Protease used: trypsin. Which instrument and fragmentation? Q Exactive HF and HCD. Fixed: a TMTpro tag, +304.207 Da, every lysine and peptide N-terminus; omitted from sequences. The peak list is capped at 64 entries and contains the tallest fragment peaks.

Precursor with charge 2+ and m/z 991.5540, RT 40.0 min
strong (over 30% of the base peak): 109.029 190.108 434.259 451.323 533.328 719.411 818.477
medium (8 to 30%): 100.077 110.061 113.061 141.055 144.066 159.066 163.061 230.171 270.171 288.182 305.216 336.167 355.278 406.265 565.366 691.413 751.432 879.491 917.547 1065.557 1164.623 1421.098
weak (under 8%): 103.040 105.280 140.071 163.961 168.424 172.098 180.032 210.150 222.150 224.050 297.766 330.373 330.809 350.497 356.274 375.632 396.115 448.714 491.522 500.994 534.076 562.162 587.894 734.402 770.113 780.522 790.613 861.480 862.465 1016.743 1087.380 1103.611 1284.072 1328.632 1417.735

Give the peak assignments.
305.216 = cleaved tag, 406.265 = a1, 434.259 = b1, 451.323 = y1, 533.328 = b2, 565.366 = y2, 691.413 = a3, 719.411 = b3, 734.402 = y4-NH3, 751.432 = y4, 818.477 = b4, 861.480 = y5-H2O, 862.465 = y5-NH3, 879.491 = y5, 917.547 = b5, 1065.557 = y7, 1103.611 = b7, 1164.623 = y8, 1417.735 = b10

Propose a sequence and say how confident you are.
* EVWVVGEQGENK [99%]

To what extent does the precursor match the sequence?
From the calculated m/z, 991.5456, an error of +8.5 ppm follows.